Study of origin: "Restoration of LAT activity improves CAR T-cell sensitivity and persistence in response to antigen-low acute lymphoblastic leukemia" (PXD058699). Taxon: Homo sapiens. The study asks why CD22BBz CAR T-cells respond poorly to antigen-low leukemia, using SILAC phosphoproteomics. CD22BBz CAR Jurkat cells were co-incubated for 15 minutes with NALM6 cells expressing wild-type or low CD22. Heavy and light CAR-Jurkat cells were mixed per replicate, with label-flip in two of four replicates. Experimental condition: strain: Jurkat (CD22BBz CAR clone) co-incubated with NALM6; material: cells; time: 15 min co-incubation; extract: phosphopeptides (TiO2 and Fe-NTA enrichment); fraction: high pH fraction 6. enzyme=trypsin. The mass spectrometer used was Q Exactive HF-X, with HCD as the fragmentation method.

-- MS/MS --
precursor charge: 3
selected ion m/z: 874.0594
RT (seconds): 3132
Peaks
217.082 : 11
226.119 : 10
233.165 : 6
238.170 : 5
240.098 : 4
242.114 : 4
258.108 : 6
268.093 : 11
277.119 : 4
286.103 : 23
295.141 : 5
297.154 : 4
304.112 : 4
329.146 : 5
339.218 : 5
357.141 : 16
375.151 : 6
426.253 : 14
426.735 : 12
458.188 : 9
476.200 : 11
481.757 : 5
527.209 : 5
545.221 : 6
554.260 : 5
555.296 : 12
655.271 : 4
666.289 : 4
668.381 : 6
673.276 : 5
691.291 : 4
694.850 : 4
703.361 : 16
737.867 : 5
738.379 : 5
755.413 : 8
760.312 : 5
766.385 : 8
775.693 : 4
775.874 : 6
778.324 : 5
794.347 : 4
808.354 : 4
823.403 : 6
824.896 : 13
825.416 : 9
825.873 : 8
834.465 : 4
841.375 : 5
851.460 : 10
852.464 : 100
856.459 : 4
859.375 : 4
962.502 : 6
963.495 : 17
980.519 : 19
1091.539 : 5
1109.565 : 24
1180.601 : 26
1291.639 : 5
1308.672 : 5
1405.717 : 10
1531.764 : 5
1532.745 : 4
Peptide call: DTSATSQSVNGS[+79.9663]PQAEQPSLESTSK[+4.0251]
How sure: 99%
Elemental formula: C101H163[2H]4N30O49P | Calculated monoisotopic mass: 2619.1487 Da | Precursor error: +2.9 ppm | Backbone bonds with an ion: 18 of 24 | Protein's organism: Homo sapiens | Measured neutral mass: 2619.156 Da | Residues the ladder does not order: D1-T2, S6-Q7, V9-S12, S24-K25
Explained peaks:
  217.082 b2
  226.119 internal PQ
  238.170 y2
  240.098 internal EQ-18
  258.108 internal EQ
  286.103 b3-18
  297.154 internal PQA
  304.112 b3
  329.146 internal QAE
  339.218 y3
  357.141 b4-18
  375.151 b4
  426.253 y4
  426.735 y8^2
  458.188 b5-18
  476.200 b5
  481.757 y9-18^2
  545.221 b6-18
  554.260 internal PQAEQ
  555.296 y5
  668.381 y6
  673.276 b7-18
  691.291 b7
  694.850 y13-17^2
  703.361 y13^2
  737.867 y14-98^2
  738.379 y7-17
  755.413 y7
  760.312 b8-18
  766.385 y15-98^2
  778.324 b8
  823.403 y16-98^2
  852.464 y8
  859.375 b9-18
  962.502 y9-18
  963.495 y9-17
  980.519 y9
  1109.565 y10
  1180.601 y11
  1291.639 y12-17
  1308.672 y12
  1405.717 y13
  1531.764 y15-98